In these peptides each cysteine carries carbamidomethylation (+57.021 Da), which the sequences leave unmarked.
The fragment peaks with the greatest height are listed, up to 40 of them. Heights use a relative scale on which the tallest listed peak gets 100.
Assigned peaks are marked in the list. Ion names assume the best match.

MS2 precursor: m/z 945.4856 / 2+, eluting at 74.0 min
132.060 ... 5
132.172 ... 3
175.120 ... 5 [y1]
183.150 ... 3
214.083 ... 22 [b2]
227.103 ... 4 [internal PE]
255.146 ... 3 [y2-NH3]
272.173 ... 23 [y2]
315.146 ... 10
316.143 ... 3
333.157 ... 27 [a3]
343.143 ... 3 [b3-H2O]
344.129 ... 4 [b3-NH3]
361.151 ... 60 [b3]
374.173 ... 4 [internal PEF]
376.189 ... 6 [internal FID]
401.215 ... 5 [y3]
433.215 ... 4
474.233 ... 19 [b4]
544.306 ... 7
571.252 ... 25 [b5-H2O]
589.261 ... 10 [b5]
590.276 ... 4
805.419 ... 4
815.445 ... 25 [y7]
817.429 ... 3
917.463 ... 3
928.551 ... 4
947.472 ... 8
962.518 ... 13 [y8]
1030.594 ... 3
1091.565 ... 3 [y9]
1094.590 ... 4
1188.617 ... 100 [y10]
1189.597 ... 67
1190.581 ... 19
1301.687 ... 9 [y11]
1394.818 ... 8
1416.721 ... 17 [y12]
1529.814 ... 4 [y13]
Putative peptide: [+27.9949]-QGFIDLPEFPFGLEPR
Probability correct: 0.90
Other possibilities: nothing close
Precursor mass error: +10.9 ppm | Bond coverage: 11 of 15 | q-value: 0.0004 | From protein: Betaine--homocysteine S-methyltransferase 1 (BHMT, Q93088) | Residues: 259-274 | Protein's organism: Homo sapiens | Neutral mass: 1888.957 Da | Stretches of unproven order: Q1-G2, P10-L13

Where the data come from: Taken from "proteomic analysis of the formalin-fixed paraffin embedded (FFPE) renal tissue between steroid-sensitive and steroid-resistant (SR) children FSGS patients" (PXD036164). The sample comes from Homo sapiens. Enzyme: trypsin. Which instrument and fragmentation? Q Exactive HF and HCD.